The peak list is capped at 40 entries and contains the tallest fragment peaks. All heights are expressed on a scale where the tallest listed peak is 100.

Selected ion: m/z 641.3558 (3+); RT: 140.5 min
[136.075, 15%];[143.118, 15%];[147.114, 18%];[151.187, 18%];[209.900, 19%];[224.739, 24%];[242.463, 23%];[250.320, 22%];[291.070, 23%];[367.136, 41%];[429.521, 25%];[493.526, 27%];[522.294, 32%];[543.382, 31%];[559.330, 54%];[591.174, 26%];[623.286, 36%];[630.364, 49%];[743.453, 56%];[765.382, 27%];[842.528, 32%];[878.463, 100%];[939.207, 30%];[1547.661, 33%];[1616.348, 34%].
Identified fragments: y1 147.11, b5 522.29, y5 559.33, y6 630.36, y7 743.45, y8 842.53, b8 878.46
Matches:
* IPPDVLQDMAVIAPMLAK | 90%
Molecular formula: C87H148N20O24S2
Monoisotopic mass: 1921.0417 Da
Mass error: +2.0 ppm
Backbone bonds with an ion: 7 of 17
Taxon: Mus musculus
Precursor neutral mass: 1921.046 Da

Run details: organism=Mus musculus. Proteolysis: trypsin. Spectra from Q Exactive, fragmentation method HCD.